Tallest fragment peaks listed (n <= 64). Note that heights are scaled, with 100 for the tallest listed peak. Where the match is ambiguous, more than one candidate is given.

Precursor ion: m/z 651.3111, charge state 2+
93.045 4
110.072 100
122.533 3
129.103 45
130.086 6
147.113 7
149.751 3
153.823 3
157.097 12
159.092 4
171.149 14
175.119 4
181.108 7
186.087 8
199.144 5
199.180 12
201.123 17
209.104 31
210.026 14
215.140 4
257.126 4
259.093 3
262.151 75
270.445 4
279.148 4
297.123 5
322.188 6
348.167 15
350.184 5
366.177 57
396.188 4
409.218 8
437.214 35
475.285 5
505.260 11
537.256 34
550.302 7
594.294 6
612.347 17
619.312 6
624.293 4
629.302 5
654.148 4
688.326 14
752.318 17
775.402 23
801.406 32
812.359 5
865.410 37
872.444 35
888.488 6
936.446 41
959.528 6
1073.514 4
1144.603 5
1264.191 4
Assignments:
110.07,imm H
175.12,y1
181.11,internal HA-CO
201.12,a2
209.10,internal HA
262.15,y2
322.19,internal IHA
348.17,b3-H2O
366.18,b3
409.22,a4
437.21,b4
505.26,y9-CH4SO++
537.26,y9++
550.30,b5
619.31,parent-CH4SO++
688.33,y6-CH4SO
752.32,y6
801.41,y7-CH4SO
865.41,y7
872.44,y8-CH4SO
936.45,y8
1073.51,y9
Putative peptide: DIHALEVM(+15.99)DSR
Reliability: 99%
Matched intensity: 69%
Bonds covered: 6 of 10
Organism: Helicobacter pylori
Precursor neutral mass: 1300.608 Da
Residues the ladder does not order: D1-I2, E6-D9

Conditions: Bacterial cell lysates digested with trypsin, with phosphopeptide analysis; LC-MS/MS on Q Exactive and TripleTOF 5600 instruments. The sample: organism: Helicobacter pylori. enzyme=trypsin.